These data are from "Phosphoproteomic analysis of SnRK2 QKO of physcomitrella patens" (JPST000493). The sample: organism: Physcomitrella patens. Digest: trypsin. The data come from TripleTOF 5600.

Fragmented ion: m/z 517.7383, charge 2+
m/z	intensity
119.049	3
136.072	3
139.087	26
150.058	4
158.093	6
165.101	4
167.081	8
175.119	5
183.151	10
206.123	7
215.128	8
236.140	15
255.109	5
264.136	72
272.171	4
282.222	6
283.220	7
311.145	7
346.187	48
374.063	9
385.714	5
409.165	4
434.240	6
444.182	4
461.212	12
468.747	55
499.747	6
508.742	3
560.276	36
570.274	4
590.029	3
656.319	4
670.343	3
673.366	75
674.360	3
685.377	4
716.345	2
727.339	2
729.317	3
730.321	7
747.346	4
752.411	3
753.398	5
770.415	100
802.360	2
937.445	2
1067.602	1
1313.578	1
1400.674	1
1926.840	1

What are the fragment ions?
y(1)+ +R 175.119 | y(3)+ +GN 346.187 | y(4)+ +D 461.212 | y(5)+ +V 560.276 | y(6)+ +L 673.366 | y(7)+ +P 770.415 | y(7)++ 385.714 | y(8)++ +P 434.240 | y(1)-NH3+ 158.093 | y(4)-NH3+ 444.182 | y(7)-H2O+ 752.411 | y(7)-NH3+ 753.398 | b(2)-H3PO4+ 167.081 | b(3)-H3PO4+ 264.136 | precursor-H3PO4++ 468.747 | precursor-H2O++ 508.742

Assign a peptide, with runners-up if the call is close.
S[Phospho]PPLVDGNR - 0.99

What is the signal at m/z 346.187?
At m/z 346.187 the ion is y(3)+, which denotes the last 3 residues (GNR), charge 1+.

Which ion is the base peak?
The identity of the m/z 770.415 peak is y(7)+: the last 7 residues (PLVDGNR), charge 1+.